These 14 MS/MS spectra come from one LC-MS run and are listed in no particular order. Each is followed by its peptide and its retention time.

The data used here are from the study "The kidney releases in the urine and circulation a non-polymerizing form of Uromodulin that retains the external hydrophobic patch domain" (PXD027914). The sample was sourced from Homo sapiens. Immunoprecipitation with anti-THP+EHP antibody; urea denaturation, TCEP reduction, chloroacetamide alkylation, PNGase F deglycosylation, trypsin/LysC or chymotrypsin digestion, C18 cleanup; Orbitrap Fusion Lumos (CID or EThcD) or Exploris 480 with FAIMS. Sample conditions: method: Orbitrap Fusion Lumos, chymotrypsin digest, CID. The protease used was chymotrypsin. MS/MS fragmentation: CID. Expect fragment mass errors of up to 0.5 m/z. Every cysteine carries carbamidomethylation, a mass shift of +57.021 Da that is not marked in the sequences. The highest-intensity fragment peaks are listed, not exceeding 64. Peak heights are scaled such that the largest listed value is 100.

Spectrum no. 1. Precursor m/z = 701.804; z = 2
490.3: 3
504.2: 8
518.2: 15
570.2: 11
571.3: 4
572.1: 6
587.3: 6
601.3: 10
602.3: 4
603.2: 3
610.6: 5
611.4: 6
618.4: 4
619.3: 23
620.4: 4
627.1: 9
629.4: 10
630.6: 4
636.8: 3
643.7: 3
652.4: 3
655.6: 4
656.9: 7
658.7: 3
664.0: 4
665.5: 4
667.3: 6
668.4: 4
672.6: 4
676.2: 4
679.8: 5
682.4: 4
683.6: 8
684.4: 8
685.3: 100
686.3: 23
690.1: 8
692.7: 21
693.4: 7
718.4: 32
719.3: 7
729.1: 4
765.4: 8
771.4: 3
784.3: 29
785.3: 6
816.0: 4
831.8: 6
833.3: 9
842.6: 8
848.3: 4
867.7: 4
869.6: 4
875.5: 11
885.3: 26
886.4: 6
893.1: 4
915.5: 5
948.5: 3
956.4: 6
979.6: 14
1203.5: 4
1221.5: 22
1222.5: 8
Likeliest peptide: FIDAATVDDSGEY
Assignment confidence: near certain
Marked peaks: 685.3: y_6; 718.4: b_7; 784.3: y_7; 885.3: y_8; 686.3: y_6 isotope; 619.3: b_6; 1221.5: b_12; 692.7: parent-H2O++; 518.2: b_5; 570.2: y_5; 601.3: b_6-H2O; 833.3: b_8; 1222.5: b_12 isotope; 719.3: b_7 isotope; 785.3: y_7 isotope; 956.4: y_9; 667.3: y_6-H2O; 886.4: y_8 isotope; 571.3: y_5 isotope; 620.4: b_6 isotope; 602.3: b_6-H2O isotope; 1203.5: b_12-H2O; 490.3: a_5; 948.5: b_9
RT (min): 78.6

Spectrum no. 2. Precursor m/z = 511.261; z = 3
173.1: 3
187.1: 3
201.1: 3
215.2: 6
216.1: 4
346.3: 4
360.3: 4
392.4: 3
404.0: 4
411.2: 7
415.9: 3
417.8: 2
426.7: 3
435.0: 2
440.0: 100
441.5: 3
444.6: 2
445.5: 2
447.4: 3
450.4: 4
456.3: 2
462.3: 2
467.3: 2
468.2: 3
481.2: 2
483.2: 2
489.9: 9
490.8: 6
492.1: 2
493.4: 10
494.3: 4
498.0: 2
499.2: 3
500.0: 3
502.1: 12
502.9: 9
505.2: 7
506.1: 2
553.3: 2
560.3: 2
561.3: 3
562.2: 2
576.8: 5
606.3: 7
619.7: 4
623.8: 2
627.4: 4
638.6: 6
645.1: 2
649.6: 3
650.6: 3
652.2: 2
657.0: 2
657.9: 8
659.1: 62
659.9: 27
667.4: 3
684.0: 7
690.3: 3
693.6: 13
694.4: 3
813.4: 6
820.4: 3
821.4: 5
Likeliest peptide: SQPRHISVAM(+15.99)DKF
Assignment confidence: near certain
Marked peaks: 440.0: y_11+++; 659.1: y_11++; 606.3: b_5; 813.4: y_7; 627.4: y_5
RT (min): 21.4

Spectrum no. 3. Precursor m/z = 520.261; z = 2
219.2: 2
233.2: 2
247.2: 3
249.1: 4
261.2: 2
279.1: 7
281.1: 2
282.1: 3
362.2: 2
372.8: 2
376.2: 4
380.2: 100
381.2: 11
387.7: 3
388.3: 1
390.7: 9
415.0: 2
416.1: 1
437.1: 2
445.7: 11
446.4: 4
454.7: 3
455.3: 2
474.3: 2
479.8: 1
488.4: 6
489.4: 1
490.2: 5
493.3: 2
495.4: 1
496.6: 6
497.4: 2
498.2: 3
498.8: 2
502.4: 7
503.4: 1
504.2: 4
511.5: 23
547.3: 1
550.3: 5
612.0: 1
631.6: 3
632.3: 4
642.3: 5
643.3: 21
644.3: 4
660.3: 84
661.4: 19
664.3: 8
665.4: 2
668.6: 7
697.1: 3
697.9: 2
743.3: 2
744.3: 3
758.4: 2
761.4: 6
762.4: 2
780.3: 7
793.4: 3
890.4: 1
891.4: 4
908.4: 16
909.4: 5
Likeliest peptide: VFENGITM(+15.99)L
Assignment confidence: near certain
Marked peaks: 380.2: y_3; 660.3: b_6; 511.5: parent-H2O++; 643.3: b_6-NH3; 661.4: b_6 isotope; 908.4: b_8; 381.2: y_3 isotope; 664.3: y_6; 279.1: y_2; 761.4: b_7; 909.4: b_8 isotope; 550.3: y_5; 642.3: b_6-H2O; 490.2: b_4; 376.2: b_3; 891.4: b_8-NH3; 632.3: a_6; 644.3: b_6-NH3 isotope; 744.3: b_7-NH3; 247.2: b_2; 793.4: y_7; 493.3: y_4; 743.3: b_7-H2O; 665.4: y_6 isotope; 762.4: b_7 isotope; 547.3: b_5
RT (min): 81.7

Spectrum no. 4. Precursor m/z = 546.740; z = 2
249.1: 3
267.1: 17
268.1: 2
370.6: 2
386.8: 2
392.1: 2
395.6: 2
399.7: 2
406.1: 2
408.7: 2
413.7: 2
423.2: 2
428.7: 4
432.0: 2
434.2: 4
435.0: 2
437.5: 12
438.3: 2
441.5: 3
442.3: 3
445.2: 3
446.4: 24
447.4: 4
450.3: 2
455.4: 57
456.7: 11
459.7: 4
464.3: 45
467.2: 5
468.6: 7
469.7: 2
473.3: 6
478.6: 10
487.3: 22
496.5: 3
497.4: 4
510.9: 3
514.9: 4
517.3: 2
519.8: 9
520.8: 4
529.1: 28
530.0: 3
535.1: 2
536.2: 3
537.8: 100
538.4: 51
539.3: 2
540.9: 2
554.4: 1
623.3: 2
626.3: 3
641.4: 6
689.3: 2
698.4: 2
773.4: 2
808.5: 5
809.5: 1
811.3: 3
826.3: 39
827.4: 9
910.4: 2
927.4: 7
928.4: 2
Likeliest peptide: GQHGSSSGQTF
Assignment confidence: near certain
Marked peaks: 537.8: parent-H2O++; 455.4: b_10-H2O++; 464.3: b_10++; 826.3: b_9; 267.1: y_2; 827.4: b_9 isotope; 927.4: b_10; 641.4: b_7; 808.5: b_9-H2O; 467.2: b_5; 434.2: y_4-H2O; 626.3: y_6; 536.2: b_6-H2O; 249.1: y_2-H2O; 928.4: b_10 isotope; 809.5: b_9-H2O isotope
RT (min): 14.6

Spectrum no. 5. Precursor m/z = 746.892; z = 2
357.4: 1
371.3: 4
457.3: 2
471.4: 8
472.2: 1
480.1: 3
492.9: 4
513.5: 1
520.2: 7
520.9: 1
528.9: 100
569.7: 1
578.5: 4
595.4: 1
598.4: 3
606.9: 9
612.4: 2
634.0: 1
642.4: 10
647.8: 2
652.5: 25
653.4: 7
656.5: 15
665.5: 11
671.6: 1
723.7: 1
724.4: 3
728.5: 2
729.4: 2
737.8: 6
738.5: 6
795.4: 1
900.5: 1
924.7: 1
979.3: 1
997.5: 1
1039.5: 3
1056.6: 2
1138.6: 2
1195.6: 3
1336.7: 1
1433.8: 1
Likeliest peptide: RISRVEAEDVGVY
Assignment confidence: near certain
Marked peaks: 528.9: b_9++; 656.5: b_12++; 606.9: b_11++; 471.4: b_8++; 737.8: parent-H2O++; 578.5: b_10++; 371.3: b_6++; 724.4: b_6-NH3; 1195.6: b_11-NH3; 1039.5: b_9-NH3; 1056.6: b_9
RT (min): 37.0

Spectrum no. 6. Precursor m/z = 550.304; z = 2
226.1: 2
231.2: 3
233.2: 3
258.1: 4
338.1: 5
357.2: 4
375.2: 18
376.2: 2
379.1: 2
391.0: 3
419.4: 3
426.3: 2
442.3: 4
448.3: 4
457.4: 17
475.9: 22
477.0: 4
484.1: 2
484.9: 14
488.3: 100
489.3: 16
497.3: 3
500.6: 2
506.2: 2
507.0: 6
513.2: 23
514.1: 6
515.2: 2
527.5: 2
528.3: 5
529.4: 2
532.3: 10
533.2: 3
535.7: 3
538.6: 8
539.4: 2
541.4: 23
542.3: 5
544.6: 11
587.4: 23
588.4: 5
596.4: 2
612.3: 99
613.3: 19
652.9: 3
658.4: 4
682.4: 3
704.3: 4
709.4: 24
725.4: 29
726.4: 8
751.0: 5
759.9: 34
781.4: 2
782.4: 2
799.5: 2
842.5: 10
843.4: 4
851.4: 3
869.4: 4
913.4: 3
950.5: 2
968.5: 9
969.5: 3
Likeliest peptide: AADPSAVIGSVL
Assignment confidence: near certain
Marked peaks: 488.3: y_5; 612.3: b_7; 725.4: b_8; 541.4: parent-H2O++; 513.2: b_6; 587.4: y_6; 613.3: b_7 isotope; 375.2: y_4; 489.3: y_5 isotope; 842.5: y_9; 968.5: b_11; 726.4: b_8 isotope; 514.1: b_6 isotope; 588.4: y_6 isotope; 258.1: b_3; 869.4: b_10; 658.4: y_7; 357.2: y_4-H2O; 843.4: y_9 isotope; 442.3: b_5; 851.4: b_10-H2O; 969.5: b_11 isotope; 231.2: y_2; 950.5: b_11-H2O; 376.2: y_4 isotope; 782.4: b_9
RT (min): 115.5

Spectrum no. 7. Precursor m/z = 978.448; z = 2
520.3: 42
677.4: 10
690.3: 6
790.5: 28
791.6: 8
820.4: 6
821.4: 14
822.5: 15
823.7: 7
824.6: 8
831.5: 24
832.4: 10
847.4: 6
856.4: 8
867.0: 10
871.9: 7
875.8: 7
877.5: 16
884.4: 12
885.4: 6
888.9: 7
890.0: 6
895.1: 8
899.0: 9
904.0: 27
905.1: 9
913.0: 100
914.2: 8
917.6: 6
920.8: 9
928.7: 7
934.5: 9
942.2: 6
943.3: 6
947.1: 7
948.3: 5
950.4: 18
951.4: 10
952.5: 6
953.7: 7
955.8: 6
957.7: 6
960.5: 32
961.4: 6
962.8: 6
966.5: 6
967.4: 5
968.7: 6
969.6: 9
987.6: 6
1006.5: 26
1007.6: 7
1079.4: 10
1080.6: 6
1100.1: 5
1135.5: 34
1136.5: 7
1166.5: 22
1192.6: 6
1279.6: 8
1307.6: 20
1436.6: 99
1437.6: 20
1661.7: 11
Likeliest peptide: RVEYELSEEGDEPQYL
Assignment confidence: near certain
Marked peaks: 913.0: b_15++; 1436.6: b_12; 520.3: y_4; 1135.5: b_9; 790.5: b_6; 1006.5: b_8; 831.5: b_14++; 1166.5: y_10; 1307.6: b_11; 1437.6: b_12 isotope; 950.4: y_8; 877.5: b_7; 821.4: y_7; 1661.7: b_14; 677.4: b_5; 1079.4: y_9; 951.4: y_8 isotope; 969.6: parent-H2O++; 1279.6: y_11; 791.6: b_6 isotope; 1007.6: b_8 isotope; 1136.5: b_9 isotope; 1192.6: b_10
RT (min): 81.1

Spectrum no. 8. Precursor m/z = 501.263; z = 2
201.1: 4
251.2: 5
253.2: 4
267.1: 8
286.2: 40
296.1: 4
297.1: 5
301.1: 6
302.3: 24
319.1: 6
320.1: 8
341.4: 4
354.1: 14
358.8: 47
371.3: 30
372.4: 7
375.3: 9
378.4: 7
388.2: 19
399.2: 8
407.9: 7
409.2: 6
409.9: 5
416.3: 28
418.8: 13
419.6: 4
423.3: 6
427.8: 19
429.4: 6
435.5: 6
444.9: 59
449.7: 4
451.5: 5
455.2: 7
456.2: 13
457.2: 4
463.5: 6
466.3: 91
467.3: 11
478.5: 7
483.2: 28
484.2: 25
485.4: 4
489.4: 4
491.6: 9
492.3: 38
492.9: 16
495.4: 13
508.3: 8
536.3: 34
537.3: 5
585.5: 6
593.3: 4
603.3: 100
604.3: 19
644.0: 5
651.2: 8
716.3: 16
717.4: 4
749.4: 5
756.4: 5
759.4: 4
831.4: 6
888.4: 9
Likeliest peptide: IGDIHGRSF
Assignment confidence: near certain
Marked peaks: 603.3: y_5; 466.3: y_4; 444.9: y_8++; 358.8: y_6++; 286.2: b_3; 492.3: parent-H2O++; 536.3: b_5; 371.3: a_4; 416.3: y_7++; 302.3: y_5++; 604.3: y_5 isotope; 716.3: y_6; 418.8: b_8++; 467.3: y_4 isotope; 888.4: y_8; 375.3: b_7++; 399.2: b_4; 508.3: a_5; 831.4: y_7; 409.2: y_3; 537.3: b_5 isotope; 749.4: b_7; 593.3: b_6; 717.4: y_6 isotope; 253.2: y_2
RT (min): 23.4

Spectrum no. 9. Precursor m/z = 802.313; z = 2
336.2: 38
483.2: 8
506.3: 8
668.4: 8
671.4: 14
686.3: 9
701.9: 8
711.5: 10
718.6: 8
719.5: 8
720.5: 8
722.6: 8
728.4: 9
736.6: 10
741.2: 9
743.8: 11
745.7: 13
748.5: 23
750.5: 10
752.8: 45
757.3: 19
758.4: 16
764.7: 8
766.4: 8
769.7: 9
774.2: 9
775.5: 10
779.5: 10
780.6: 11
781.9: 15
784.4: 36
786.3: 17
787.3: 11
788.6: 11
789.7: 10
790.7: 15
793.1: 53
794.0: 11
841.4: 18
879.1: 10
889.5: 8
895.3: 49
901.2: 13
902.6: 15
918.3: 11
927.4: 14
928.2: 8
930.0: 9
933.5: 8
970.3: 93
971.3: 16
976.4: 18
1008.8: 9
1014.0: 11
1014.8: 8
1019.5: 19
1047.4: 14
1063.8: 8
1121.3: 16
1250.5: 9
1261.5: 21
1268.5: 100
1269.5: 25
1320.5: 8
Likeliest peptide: SPVSWECDCFPGY
Assignment confidence: near certain
Marked peaks: 1268.5: b_10; 793.1: parent-H2O++; 336.2: y_3; 1269.5: b_10 isotope; 1121.3: b_9; 1047.4: y_8; 918.3: y_7; 1250.5: b_10-H2O; 686.3: b_6; 1320.5: y_10; 483.2: y_4; 668.4: b_6-H2O; 933.5: a_8
RT (min): 109.4

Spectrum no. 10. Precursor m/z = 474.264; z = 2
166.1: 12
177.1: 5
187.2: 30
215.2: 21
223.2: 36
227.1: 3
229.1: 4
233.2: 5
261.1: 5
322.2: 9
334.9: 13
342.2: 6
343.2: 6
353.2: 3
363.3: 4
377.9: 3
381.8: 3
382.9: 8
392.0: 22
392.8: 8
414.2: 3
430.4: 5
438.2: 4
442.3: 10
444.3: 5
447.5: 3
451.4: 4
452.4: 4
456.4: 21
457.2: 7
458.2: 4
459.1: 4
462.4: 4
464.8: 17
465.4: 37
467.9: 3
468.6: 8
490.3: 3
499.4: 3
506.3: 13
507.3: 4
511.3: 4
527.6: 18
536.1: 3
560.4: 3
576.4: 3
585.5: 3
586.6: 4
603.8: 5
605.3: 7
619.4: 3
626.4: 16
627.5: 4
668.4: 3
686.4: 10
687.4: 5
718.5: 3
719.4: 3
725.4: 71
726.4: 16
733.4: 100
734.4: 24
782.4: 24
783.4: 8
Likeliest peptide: TIKDPAVGF
Assignment confidence: near certain
Marked peaks: 733.4: y_7; 725.4: b_7; 465.4: parent-H2O++; 223.2: y_2; 187.2: a_2; 782.4: b_8; 734.4: y_7 isotope; 215.2: b_2; 626.4: b_6; 726.4: b_7 isotope; 166.1: y_1; 322.2: y_3; 783.4: b_8 isotope; 605.3: y_6; 627.5: b_6 isotope; 490.3: y_5
RT (min): 46.1

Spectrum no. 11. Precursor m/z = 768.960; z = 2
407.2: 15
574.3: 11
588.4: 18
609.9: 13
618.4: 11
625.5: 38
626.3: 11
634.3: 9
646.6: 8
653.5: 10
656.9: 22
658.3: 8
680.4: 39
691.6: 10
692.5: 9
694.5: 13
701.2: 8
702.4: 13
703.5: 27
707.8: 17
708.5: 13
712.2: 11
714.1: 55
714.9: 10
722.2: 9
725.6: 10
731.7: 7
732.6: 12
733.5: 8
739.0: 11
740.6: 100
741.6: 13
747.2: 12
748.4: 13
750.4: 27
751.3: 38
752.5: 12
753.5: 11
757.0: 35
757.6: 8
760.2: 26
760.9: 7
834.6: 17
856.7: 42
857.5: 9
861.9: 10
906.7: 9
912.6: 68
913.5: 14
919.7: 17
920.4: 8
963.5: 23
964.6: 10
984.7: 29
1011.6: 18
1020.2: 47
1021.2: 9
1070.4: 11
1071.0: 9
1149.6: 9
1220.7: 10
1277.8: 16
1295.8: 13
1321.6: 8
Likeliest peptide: LKGQVVPALNEKQL
Assignment confidence: near certain
Marked peaks: 912.6: y_8; 625.5: b_6; 760.2: parent-H2O++; 1011.6: y_9; 1277.8: b_12; 913.5: y_8 isotope; 694.5: a_7 or b_13-H2O++; 1295.8: y_12; 626.3: b_6 isotope; 906.7: b_9; 1149.6: b_11; 760.9: parent-NH3++
RT (min): 47.0

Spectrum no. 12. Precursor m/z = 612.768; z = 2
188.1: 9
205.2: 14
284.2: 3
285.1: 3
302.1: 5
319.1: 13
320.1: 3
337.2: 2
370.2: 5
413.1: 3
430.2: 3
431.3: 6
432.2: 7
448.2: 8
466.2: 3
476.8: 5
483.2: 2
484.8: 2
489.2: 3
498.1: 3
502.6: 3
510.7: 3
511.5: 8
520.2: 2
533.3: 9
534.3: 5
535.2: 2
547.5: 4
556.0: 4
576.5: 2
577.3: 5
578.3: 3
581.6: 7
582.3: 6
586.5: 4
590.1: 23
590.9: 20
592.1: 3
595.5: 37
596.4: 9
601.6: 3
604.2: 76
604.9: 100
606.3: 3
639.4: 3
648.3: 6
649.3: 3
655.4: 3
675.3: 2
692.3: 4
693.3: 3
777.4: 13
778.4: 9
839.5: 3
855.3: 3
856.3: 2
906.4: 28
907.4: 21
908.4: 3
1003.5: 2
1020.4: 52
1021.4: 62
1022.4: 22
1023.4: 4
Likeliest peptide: RVNYDEENW
Assignment confidence: near certain
Marked peaks: 604.2: parent-H2O++; 1020.4: b_8; 906.4: b_7; 205.2: y_1; 319.1: y_2; 777.4: b_6; 533.3: b_4; 188.1: y_1-NH3; 778.4: b_6 isotope; 448.2: y_3; 648.3: b_5; 431.3: y_3-NH3; 577.3: y_4; 370.2: b_3; 302.1: y_2-NH3; 692.3: y_5; 855.3: y_6; 430.2: y_3-H2O; 649.3: b_5 isotope; 675.3: y_5-NH3; 1003.5: b_8-NH3
RT (min): 37.8

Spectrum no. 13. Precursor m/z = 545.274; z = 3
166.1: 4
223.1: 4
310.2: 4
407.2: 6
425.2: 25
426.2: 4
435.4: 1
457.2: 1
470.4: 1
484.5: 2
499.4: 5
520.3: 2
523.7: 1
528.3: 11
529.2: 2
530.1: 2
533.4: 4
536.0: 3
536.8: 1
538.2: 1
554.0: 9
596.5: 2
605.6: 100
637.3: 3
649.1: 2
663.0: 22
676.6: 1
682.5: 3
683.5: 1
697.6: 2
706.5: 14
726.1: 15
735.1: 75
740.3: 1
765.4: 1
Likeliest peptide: AKADAAPDEKVLDSGF
Assignment confidence: near certain
Marked peaks: 605.6: b_12++; 735.1: b_15++; 425.2: y_4; 663.0: b_13++; 726.1: b_15-H2O++; 706.5: b_14++; 528.3: b_6; 554.0: y_10++; 407.2: y_4-H2O; 499.4: b_10++; 166.1: y_1; 310.2: y_3; 223.1: y_2; 426.2: y_4 isotope; 682.5: y_13++; 637.3: y_6; 529.2: b_6 isotope
RT (min): 50.0

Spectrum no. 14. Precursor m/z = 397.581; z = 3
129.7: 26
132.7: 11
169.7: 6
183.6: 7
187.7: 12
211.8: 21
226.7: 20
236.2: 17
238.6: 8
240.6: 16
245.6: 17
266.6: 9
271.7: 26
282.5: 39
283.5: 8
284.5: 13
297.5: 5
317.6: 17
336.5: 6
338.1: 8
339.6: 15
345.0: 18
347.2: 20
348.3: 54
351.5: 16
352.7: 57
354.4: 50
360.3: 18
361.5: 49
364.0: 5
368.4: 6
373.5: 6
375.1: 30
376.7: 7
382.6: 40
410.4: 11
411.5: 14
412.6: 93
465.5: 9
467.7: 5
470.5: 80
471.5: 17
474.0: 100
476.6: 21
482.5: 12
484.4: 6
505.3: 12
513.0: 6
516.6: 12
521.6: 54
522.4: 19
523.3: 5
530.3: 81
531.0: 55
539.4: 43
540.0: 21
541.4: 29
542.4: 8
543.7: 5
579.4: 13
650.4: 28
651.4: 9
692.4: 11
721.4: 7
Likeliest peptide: (-17.03)-QQKPGKAPKLL
Assignment confidence: near certain
Marked peaks: 474.0: b_9++; 412.6: y_8++; 530.3: b_10++; 470.5: y_4; 521.6: b_10-H2O++; 361.5: b_7++; 541.4: y_5; 650.4: b_6; 476.6: y_9++; 471.5: y_4 isotope; 651.4: b_6 isotope; 542.4: y_5 isotope; 721.4: b_7; 373.5: y_3; 368.4: b_3; 364.0: y_7++
RT (min): 23.3